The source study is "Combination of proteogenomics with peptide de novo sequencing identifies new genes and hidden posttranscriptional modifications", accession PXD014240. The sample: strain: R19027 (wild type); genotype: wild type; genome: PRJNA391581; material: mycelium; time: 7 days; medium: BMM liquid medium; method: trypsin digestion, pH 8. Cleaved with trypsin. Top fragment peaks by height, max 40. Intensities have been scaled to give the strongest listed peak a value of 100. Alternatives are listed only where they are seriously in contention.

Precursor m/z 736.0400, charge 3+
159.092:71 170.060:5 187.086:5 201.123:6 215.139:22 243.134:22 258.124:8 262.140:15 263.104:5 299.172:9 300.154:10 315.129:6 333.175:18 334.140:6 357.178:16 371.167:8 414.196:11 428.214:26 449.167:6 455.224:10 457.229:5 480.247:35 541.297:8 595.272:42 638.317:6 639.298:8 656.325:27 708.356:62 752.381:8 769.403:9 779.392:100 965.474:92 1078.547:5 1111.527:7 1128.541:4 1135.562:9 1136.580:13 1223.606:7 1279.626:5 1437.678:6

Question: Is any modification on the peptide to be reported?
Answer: No, nothing to report.

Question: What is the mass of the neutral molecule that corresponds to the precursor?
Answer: The neutral mass is 2205.098 Da, from (m/z − 1.00728) × 3.

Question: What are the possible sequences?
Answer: LENAIDIGTGSGLWAIDFADK
Estimated probability: 99%

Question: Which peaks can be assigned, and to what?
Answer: [(779.392, "y7"), (965.474, "y8"), (159.092, "Imm-W"), (708.356, "y6"), (595.272, "y5"), (480.247, "y4"), (656.325, "b6"), (428.214, "b4"), (215.139, "a2"), (243.134, "b2"), (333.175, "y3"), (357.178, "b3"), (262.140, "y2"), (414.196, "NAID internal"), (300.154, "AID internal"), (1135.562, "y10"), (299.172, "NAI internal"), (769.403, "b7"), (541.297, "b5"), (752.381, "b7-NH3"), (258.124, "WA internal"), (639.298, "b6-NH3"), (1111.527, "b12-NH3"), (1223.606, "b13-H2O"), (638.317, "b6-H2O"), (1437.678, "y14"), (334.140, "DFA internal"), (449.167, "DFAD internal"), (315.129, "ENA internal"), (1078.547, "y9"), (1279.626, "y12"), (263.104, "DF internal"), (1128.541, "b12")]

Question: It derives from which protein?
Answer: Methyltransferase (SMACR_02092, A0A8S8ZKD6), residues 164 to 184.

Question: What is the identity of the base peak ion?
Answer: The peak at m/z 779.392 is the ion y7, which here means the last 7 residues (AIDFADK), charge 1+.

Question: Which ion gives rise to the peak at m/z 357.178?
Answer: m/z 357.178, ion b3, the first 3 residues (LEN), charge 1+.